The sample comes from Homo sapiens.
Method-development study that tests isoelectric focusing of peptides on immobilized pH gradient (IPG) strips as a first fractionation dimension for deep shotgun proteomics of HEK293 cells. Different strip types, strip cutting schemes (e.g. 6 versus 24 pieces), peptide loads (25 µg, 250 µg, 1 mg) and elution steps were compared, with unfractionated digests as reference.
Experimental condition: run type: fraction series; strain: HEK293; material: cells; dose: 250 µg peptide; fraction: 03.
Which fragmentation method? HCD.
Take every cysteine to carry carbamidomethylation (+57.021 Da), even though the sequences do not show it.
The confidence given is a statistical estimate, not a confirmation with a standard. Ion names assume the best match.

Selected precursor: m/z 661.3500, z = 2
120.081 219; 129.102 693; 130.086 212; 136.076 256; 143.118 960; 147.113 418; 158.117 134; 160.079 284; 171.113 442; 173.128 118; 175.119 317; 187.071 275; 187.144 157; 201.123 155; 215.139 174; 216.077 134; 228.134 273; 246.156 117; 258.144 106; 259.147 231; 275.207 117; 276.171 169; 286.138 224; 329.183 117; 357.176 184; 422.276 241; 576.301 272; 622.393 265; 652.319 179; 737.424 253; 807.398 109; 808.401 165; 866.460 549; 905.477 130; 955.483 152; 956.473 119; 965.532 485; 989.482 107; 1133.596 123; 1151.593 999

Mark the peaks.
[(147.113, "y1 +K"), (275.207, "y2 +K"), (422.276, "y3 +F"), (622.393, "y5 +SI"), (737.424, "y6 +D"), (866.460, "y7 +E"), (965.532, "y8 +V"), (1151.593, "y10 +GE"), (576.301, "y10^2"), (171.113, "b2 +AV"), (228.134, "b3 +G"), (357.176, "b4 +E"), (129.102, "y1-H2O"), (130.086, "y1-NH3"), (143.118, "a2"), (329.183, "a4"), (173.128, "internal SI-CO"), (187.071, "internal GE"), (201.123, "internal SI"), (276.171, "internal FK"), (286.138, "internal VGE"), (120.081, "Imm-F")]

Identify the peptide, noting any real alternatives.
AVGEVEDSIFKK
Confidence: secure, 99%